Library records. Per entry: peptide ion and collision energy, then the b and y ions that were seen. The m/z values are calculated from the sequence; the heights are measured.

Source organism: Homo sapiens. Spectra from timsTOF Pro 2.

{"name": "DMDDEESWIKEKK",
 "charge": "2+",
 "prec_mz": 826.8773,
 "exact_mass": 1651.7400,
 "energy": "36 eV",
 "peakList": [[247.0747, 90, "b2"], [404.2504, 69, "y3"], [477.1286, 54, "b4"], [532.3453, 73, "y4"], [606.1712, 90, "b5"], [645.4294, 31, "y5"], [735.2138, 45, "b6"], [822.2458, 75, "b7"], [918.5407, 61, "y7"], [1008.3251, 54, "b8"], [1047.5834, 62, "y8"], [1121.4092, 32, "b9"], [1176.6259, 65, "y9"], [1506.6417, 100, "b12"]]}

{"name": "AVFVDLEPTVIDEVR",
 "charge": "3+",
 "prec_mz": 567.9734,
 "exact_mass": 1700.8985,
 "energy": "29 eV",
 "peakList": [[274.1874, 17, "y2"], [316.1741, 17, "y5^2"], [318.1812, 12, "b3"], [365.7083, 21, "y6^2"], [403.2299, 15, "y3"], [416.2322, 21, "y7^2"], [417.2496, 19, "b4"], [464.7585, 26, "y8^2"], [518.2569, 73, "y4"], [529.2798, 7, "y9^2"], [532.2766, 25, "b5"], [631.3409, 100, "y5"], [645.3607, 19, "b6"], [730.4094, 60, "y6"], [774.4033, 14, "b7"], [815.9380, 20, "y14^2"], [831.4570, 30, "y7"], [871.4560, 3, "b8"], [928.5098, 40, "y8"], [972.5037, 8, "b9"], [1057.5524, 12, "y9"], [1071.5721, 10, "b10"], [1170.6365, 6, "y10"], [1285.6635, 3, "y11"]]}

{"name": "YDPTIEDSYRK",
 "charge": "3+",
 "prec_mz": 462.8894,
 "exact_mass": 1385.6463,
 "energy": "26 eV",
 "peakList": [[455.7351, 71, "y7^2"], [466.2773, 20, "y3"], [506.2589, 68, "y8^2"], [553.3093, 66, "y4"], [554.7853, 100, "y9^2"], [590.2820, 22, "b5"], [612.2988, 61, "y10^2"], [668.3362, 56, "y5"], [797.3788, 95, "y6"], [910.4629, 55, "y7"], [1011.5106, 18, "y8"]]}

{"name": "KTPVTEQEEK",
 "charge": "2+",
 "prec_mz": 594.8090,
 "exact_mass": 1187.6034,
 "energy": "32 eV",
 "peakList": [[533.2566, 64, "y4"], [656.3614, 58, "b6"], [662.2991, 55, "y5"], [763.3469, 57, "y6"], [862.4153, 10, "y7"], [959.4680, 100, "y8"], [1060.5157, 49, "y9"]]}

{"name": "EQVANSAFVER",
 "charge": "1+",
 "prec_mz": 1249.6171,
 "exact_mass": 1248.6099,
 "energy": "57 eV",
 "peakList": [[357.1768, 61, "b3"], [550.2984, 39, "y4"], [621.3355, 82, "y5"], [629.2889, 61, "b6"], [708.3675, 60, "y6"], [946.4629, 100, "b9"], [1075.5055, 40, "b10"], [1120.5746, 45, "y10"]]}

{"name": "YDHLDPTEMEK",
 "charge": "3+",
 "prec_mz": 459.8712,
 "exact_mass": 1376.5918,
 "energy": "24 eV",
 "peakList": [[276.1554, 34, "y2"], [322.6374, 30, "b5^2"], [367.6731, 49, "y6^2"], [371.1638, 44, "b6^2"], [407.1959, 40, "y3"], [416.1565, 48, "b3"], [421.6876, 43, "b7^2"], [529.2405, 26, "b4"], [536.2385, 83, "y4"], [550.2581, 36, "y9^2"], [607.7715, 50, "y10^2"], [637.2861, 93, "y5"], [644.2675, 100, "b5"], [734.3389, 45, "y6"], [741.3203, 48, "b6"], [842.3679, 29, "b7"], [849.3658, 18, "y7"], [962.4500, 26, "y8"], [971.4105, 13, "b8"], [1102.4509, 11, "b9"]]}

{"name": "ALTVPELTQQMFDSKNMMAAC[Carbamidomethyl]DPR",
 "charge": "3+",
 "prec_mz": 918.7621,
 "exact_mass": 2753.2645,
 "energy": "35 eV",
 "peakList": [[272.1717, 72, "y2"], [286.1761, 42, "b3"], [385.2445, 9, "b4"], [387.1987, 29, "y3"], [533.2173, 85, "y9^2"], [618.2664, 54, "y5"], [640.7808, 42, "y11^2"], [689.3035, 59, "y6"], [820.3440, 51, "y7"], [901.3781, 67, "y15^2"], [902.4509, 35, "b16^2"], [967.9712, 40, "b17^2"], [1185.5209, 100, "y20^2"], [1242.0574, 44, "b22^2"], [1285.5790, 29, "y22^2"]]}

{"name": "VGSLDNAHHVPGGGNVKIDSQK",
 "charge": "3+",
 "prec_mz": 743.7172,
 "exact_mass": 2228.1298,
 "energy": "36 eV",
 "peakList": [[362.2034, 30, "y3"], [409.2425, 21, "y7^2"], [466.2227, 28, "b9^2"], [477.2303, 24, "y4"], [515.7569, 27, "b10^2"], [590.3144, 20, "y5"], [600.3226, 100, "y12^2"], [649.8568, 29, "y13^2"], [657.3203, 27, "b7"], [706.8369, 27, "b15^2"], [718.3862, 29, "y14^2"], [718.4094, 19, "y6"], [786.9157, 24, "y15^2"], [794.3792, 27, "b8"], [817.4778, 20, "y7"], [876.9606, 19, "b18^2"], [879.4557, 26, "y17^2"], [931.4380, 12, "b9"], [934.4741, 25, "b19^2"], [936.9692, 21, "y18^2"], [993.5112, 20, "y19^2"], [1030.5065, 18, "b10"], [1037.0272, 24, "y20^2"], [1042.0194, 19, "b21^2"], [1065.5380, 37, "y21^2"], [1102.5851, 19, "y11"], [1199.6378, 20, "y12"], [1241.6022, 14, "b13"], [1298.7063, 12, "y13"]]}

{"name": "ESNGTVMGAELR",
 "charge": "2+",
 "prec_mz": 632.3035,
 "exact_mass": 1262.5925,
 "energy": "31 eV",
 "peakList": [[388.1463, 73, "b4"], [489.1940, 54, "b5"], [545.3042, 63, "y5"], [676.3447, 83, "y6"], [719.3029, 13, "b7"], [775.4131, 100, "y7"], [847.3615, 80, "b9"], [876.4608, 25, "y8"], [933.4822, 83, "y9"], [1047.5251, 27, "y10"]]}

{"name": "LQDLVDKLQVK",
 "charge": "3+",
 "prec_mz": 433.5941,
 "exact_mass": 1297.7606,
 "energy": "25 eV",
 "peakList": [[242.1499, 19, "b2"], [246.1812, 12, "y2"], [308.2130, 39, "y5^2"], [357.1768, 27, "b3"], [365.7265, 18, "y6^2"], [374.2398, 24, "y3"], [406.7292, 11, "b7^2"], [415.2607, 39, "y7^2"], [463.2713, 15, "b8^2"], [470.2609, 20, "b4"], [471.8028, 52, "y8^2"], [487.3239, 51, "y4"], [529.3162, 60, "y9^2"], [593.3455, 40, "y10^2"], [615.4188, 22, "y5"], [684.3563, 19, "b6"], [730.4457, 100, "y6"], [812.4512, 7, "b7"], [829.5142, 61, "y7"], [925.5353, 17, "b8"], [942.5983, 17, "y8"], [1057.6252, 3, "y9"]]}

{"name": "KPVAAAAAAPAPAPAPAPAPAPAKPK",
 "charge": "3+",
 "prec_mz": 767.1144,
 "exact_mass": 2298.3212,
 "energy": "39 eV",
 "peakList": [[354.7238, 32, "y7^2"], [372.2605, 32, "y3"], [376.2267, 8, "b9^2"], [396.2605, 50, "b4"], [424.7531, 32, "b10^2"], [438.7687, 59, "y9^2"], [460.2716, 87, "b11^2"], [474.2873, 48, "y10^2"], [508.7980, 47, "b12^2"], [522.8137, 61, "y11^2"], [538.3348, 38, "b6"], [540.3504, 34, "y5"], [544.3166, 44, "b13^2"], [558.3322, 51, "y12^2"], [592.8430, 52, "b14^2"], [606.8586, 100, "y13^2"], [609.3719, 48, "b7"], [611.3875, 16, "y6"], [628.3615, 48, "b15^2"], [680.4090, 26, "b8"], [690.9036, 63, "y15^2"], [708.4403, 30, "y7"], [751.4461, 68, "b9"], [779.4774, 21, "y8"], [796.4514, 38, "b19^2"], [810.4670, 54, "y18^2"], [848.4988, 52, "b10"], [876.5302, 38, "y9"], [881.5042, 38, "y20^2"], [919.5359, 77, "b11"], [947.5673, 38, "y10"], [952.5413, 45, "y22^2"], [988.0598, 38, "y23^2"], [1044.6200, 87, "y11"], [1086.1204, 43, "y25^2"], [1087.6259, 33, "b13"], [1115.6571, 17, "y12"], [1212.7100, 61, "y13"], [1255.7157, 38, "b15"], [1283.7471, 27, "y14"], [1380.7998, 8, "y15"]]}

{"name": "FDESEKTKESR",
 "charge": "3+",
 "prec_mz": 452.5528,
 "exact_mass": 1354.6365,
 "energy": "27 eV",
 "peakList": [[262.1510, 37, "y2"], [263.1026, 46, "b2"], [374.7192, 39, "y6^2"], [391.1936, 14, "y3"], [392.1452, 16, "b3"], [439.2405, 26, "y7^2"], [482.7565, 93, "y8^2"], [519.2885, 33, "y4"], [547.2778, 95, "y9^2"], [604.7913, 100, "y10^2"], [620.3362, 59, "y5"], [748.4312, 45, "y6"], [877.4738, 33, "y7"], [964.5058, 48, "y8"]]}

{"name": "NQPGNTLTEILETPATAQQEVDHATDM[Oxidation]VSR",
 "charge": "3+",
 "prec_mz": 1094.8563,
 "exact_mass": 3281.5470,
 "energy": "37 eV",
 "peakList": [[243.1088, 80, "b2"], [340.1616, 66, "b3"], [511.2259, 46, "b5"], [724.3294, 11, "y6"], [725.3577, 50, "b7"], [795.3665, 33, "y7"], [932.4254, 21, "y8"], [955.4479, 57, "b9"], [1068.5320, 100, "b10"], [1108.0184, 55, "y20^2"], [1336.1476, 23, "y24^2"], [1520.7300, 47, "y28^2"]]}